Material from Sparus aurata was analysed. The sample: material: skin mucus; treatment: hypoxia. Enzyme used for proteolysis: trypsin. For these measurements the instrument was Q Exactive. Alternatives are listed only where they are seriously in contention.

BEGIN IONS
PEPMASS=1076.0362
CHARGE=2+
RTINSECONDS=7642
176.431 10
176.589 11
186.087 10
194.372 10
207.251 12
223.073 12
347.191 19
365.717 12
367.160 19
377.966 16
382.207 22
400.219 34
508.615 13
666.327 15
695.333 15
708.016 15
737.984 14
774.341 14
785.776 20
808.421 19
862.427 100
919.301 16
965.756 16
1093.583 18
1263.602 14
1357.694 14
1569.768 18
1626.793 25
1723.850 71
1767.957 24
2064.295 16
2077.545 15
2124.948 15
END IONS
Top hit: GAGIEPGPDTYTALLNAYAEK 90%
Modifications: none; Elemental formula: C96H147N23O33; Theoretical neutral mass: 2150.0532 Da; Error: +2.2 ppm; Intensity explained: 49%; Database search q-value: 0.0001; Protein match: Leucine rich pentatricopeptide repeat containing (LRPPRC, A0A671YBL8); Residues whose order the peaks leave open: G1-G3, I4-E5, P8-D9, T10-Y11, T12-L14, N16-Y18, A19-K21
Ion assignments:
186.087: b3
347.191: y3
367.160: int. PGPD
695.333: y6
808.421: y7
862.427: y16++
1093.583: y10
1357.694: y12
1569.768: y14
1626.793: y15
1723.850: y16